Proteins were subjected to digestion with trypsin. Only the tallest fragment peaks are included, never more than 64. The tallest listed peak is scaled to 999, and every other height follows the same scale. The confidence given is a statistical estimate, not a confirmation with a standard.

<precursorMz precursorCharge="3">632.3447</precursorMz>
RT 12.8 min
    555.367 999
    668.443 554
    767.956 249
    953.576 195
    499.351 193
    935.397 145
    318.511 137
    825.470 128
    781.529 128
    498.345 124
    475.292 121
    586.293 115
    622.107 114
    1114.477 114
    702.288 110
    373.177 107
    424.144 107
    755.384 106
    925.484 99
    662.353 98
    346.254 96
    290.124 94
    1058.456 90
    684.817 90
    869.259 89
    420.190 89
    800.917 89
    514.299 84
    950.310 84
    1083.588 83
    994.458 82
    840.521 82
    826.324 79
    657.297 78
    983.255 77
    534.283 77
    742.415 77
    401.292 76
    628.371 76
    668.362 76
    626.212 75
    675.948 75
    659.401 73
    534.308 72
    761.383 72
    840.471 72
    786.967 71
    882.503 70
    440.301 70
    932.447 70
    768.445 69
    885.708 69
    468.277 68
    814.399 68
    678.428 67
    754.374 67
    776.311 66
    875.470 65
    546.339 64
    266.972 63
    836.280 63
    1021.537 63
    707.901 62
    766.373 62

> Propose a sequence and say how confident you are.
* MDNPNIKEDGILGPIIR (prob. 99%)

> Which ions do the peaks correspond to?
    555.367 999 y5
    668.443 554 y6
    767.956 249 y14^2
    953.576 195 y9
    499.351 193 unknown
    935.397 145 unknown
    318.511 137 unknown
    825.470 128 unknown
    781.529 128 y7
    498.345 124 y4
    475.292 121 unknown
    586.293 115 unknown
    622.107 114 unknown
    1114.477 114 b10
    702.288 110 unknown
    373.177 107 internal KED
    424.144 107 unknown
    755.384 106 unknown
    925.484 99 unknown
    662.353 98 unknown
    346.254 96 unknown
    290.124 94 unknown
    1058.456 90 unknown
    684.817 90 unknown
    869.259 89 unknown
    420.190 89 unknown
    800.917 89 unknown
    514.299 84 unknown
    950.310 84 unknown
    1083.588 83 unknown
    994.458 82 unknown
    840.521 82 unknown
    826.324 79 unknown
    657.297 78 unknown
    983.255 77 unknown
    534.283 77 unknown
    742.415 77 unknown
    401.292 76 y3
    628.371 76 unknown
    668.362 76 unknown
    626.212 75 unknown
    675.948 75 unknown
    659.401 73 unknown
    534.308 72 unknown
    761.383 72 unknown
    840.471 72 unknown
    786.967 71 unknown
    882.503 70 y16^2
    440.301 70 unknown
    932.447 70 unknown
    768.445 69 unknown
    885.708 69 unknown
    468.277 68 unknown
    814.399 68 unknown
    678.428 67 unknown
    754.374 67 unknown
    776.311 66 unknown
    875.470 65 unknown
    546.339 64 unknown
    266.972 63 unknown
    836.280 63 unknown
    1021.537 63 unknown
    707.901 62 unknown
    766.373 62 unknown

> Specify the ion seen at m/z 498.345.
For m/z 498.345, the assignment is y4: the last 4 residues (PIIR), charge 1+.

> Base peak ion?
m/z 555.367 corresponds to y5, i.e. the last 5 residues (GPIIR), charge 1+.